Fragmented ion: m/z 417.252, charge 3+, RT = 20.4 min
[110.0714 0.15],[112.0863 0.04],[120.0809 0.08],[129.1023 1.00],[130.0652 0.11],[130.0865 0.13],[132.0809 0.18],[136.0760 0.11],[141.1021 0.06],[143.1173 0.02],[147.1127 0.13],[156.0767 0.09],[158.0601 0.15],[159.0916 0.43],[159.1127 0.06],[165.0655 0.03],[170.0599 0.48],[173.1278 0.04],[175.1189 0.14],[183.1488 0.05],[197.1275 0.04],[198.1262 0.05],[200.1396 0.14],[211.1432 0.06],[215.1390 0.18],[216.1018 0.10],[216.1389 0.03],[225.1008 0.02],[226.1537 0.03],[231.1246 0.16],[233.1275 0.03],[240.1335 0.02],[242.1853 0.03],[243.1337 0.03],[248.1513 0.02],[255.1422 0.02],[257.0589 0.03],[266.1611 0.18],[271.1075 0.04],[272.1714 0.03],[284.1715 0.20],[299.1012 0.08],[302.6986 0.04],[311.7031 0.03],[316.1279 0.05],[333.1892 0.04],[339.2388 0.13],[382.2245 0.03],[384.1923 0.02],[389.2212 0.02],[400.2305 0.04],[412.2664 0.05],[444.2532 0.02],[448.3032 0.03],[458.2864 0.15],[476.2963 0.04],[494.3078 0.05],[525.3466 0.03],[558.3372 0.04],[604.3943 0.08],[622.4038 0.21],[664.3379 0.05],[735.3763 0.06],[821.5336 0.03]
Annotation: immonium H = 110.0714, y1-H2O = 129.1023, y1-NH3 = 130.0865, y1 = 147.1127, immonium W = 159.0916, y3-NH3++ = 198.1262, y2-H2O = 266.1611, y2 = 284.1715, y5++ = 311.7031, b2 = 316.1279, int KPL = 339.2388, y3 = 412.2664, int PLKH = 476.2963, y4 = 525.3466, y5 = 622.4038, y7 = 821.5336
Best match: WEIAKPLKHK (0.99)
PTMs: none
Formula: C60H96N16O13
Calculated monoisotopic mass: 1248.7343 Da
Explained intensity: 45%
Measured neutral mass: 1248.734 Da
Residues the ladder does not order: W1-E2, A4-K5

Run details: Sample conditions: run type: standard. Precursors were fragmented using HCD. These are synthetic peptides, not a digest.